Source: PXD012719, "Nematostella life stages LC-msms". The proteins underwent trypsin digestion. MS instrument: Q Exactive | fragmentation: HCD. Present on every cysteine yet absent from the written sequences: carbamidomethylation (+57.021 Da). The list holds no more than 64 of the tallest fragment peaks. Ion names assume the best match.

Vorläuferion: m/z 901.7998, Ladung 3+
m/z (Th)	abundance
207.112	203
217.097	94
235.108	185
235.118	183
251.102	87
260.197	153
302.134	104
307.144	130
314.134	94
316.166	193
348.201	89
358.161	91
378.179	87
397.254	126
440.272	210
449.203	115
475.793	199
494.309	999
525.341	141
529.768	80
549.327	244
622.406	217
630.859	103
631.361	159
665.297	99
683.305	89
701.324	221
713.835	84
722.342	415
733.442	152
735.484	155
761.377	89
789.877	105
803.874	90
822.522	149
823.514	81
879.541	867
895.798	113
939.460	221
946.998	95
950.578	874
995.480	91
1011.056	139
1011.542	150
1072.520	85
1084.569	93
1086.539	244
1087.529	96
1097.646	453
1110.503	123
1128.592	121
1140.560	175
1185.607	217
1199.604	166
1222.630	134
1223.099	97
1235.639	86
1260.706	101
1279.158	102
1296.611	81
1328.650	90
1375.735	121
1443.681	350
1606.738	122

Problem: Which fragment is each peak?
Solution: 494.309 [y4+], 950.578 [y9+], 879.541 [y8+], 1097.646 [y10+], 722.342 [b12++], 1443.681 [b12+], 1086.539 [b9+], 549.327 [y10++], 939.460 [b8+], 1185.607 [y20++], 622.406 [y5+], 440.272 [y8++], 207.112 [a2+], 475.793 [y9++], 316.166 [b3-H2O+], 235.108 [b2+], 235.118 [int(PH)], 1199.604 [b10+], 631.361 [y11++ isotope], 735.484 [y6+], 260.197 [y2+], 822.522 [y7+], 1011.056 [y17++], 397.254 [y3+], 1606.738 [b13+], 1375.735 [y12+], 449.203 [b4+], 895.798 [precursor-H2O+++], 302.134 [int(SVD)], 630.859 [y11++], 1279.158 [b22++], 1260.706 [y11+], 665.297 [b6-H2O+], 946.998 [y16++], 217.097 [b2-H2O+], 1084.569 [y18++], 358.161 [int(LED)], 803.874 [b13++], 1328.650 [b11+], 683.305 [b6+], 348.201 [int(PHI)], 713.835 [b12-NH3++]

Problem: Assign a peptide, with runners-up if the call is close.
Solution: {"FSVDSFKQFLEDYFAGSLKPHIK": "99%"}

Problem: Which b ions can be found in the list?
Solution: b2, b4, b6, b8, b9, b10, b11, b12, b13 and b22.